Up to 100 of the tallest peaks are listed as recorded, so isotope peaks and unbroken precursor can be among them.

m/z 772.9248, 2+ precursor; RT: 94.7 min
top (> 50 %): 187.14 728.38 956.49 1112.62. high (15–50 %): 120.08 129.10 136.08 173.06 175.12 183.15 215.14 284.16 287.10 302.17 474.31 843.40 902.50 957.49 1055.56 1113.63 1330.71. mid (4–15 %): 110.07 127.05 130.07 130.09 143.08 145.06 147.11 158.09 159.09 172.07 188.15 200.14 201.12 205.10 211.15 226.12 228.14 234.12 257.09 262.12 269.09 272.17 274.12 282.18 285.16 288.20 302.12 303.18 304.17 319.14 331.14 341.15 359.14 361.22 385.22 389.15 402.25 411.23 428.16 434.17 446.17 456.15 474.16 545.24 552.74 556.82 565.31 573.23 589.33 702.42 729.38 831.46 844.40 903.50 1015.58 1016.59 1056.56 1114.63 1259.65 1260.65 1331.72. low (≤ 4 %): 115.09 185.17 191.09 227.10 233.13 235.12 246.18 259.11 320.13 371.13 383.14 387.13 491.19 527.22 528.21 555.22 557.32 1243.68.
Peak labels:
y1 +R: 175.12
y3 +SV: 361.22
y4 +L: 474.31
y5 +D: 589.33
y6 +L: 702.42
y7 +E: 831.46
y8 +A: 902.50
y9 +I: 1015.58
y10++ +P: 556.82
y11 +M: 1243.68
y12 +S: 1330.71
b2 +TL: 215.14
b3 +S: 302.17
y1-NH3: 158.09
b3-H2O: 284.16
a2: 187.14
internal PIA: 282.18
internal PIAE: 411.23
a2 isotope: 188.15
b3-H2O isotope: 285.16
b3 isotope: 303.18
y10++ isotope: 557.32
y8 isotope: 903.50
y9 isotope: 1016.59
y12 isotope: 1331.72
Best hit: TLSMPIAELDLSVR (confidence 99%)
PTMs: none
Share of listed intensity explained: 31%
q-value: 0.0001
Protein match: DNA-directed RNA polymerase subunit alpha (rpoA, Q1Q168)
Protein positions: 262-275
Protein's organism: Kuenenia stuttgartiensis
Measured neutral mass: 1543.835 Da
Stretches of unproven order: T1-L2, S12-V13
Apparently also in the isolation window: DGNFGVLDYYNLR, 2+, precursor 773.37. Ions: b2 173.06, b3 287.10, y2 288.20, y3 402.25, b4 434.17, b5 491.19, y4 565.31, y5 728.38, y6 843.40, y7 956.49, y8 1055.56, y10 1259.65

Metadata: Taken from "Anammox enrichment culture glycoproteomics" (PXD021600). Species listed for the study: Candidatus Kuenenia stuttgartensis and Candidatus Brocadia sapporoensis. Sample conditions: material: enrichment culture biomass. Digestion was done with trypsin. The peptide ions were fragmented by HCD; the mass spectrometer was Q Exactive.